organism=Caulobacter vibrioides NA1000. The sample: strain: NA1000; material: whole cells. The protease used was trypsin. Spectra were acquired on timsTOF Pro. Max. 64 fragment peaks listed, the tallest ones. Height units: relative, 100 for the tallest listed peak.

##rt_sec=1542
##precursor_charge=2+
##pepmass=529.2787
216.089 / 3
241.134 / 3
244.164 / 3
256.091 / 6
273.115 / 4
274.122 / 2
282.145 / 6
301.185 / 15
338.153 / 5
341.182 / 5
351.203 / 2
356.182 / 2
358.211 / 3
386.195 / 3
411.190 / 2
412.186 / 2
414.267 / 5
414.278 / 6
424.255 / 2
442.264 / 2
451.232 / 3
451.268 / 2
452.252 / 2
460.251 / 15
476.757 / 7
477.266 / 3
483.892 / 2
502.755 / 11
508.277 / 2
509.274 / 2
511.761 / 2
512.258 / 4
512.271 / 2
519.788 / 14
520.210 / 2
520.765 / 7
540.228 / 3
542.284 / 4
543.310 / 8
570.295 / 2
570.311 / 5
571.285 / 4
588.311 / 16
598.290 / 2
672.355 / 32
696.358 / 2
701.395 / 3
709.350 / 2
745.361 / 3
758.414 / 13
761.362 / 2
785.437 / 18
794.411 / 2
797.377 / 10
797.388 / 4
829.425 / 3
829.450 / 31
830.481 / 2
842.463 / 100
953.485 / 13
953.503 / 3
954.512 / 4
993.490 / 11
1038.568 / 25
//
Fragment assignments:
  244.16 y2
  301.19 y3
  414.27 y4
  543.31 y5
  672.36 y6
  785.44 y7
  842.46 y8
  273.12 b3
  386.20 b4
  953.49 y9-NH3
  476.76 y9-H2O++
  256.09 b3-NH3
  520.77 parent-NH3++
Peptide: SQGLEELGPK
Probability: 99%
Competing matches: n/a
Modified residues: none
Formula: C45H76N12O17
Theoretical neutral mass: 1056.5451 Da
Matched intensity: 46%
Bonds covered: 7 of 9
Precursor neutral mass: 1056.543 Da
Termini: one end was not made by the enzyme
Order taken from the database: S1-Q2, P9-K10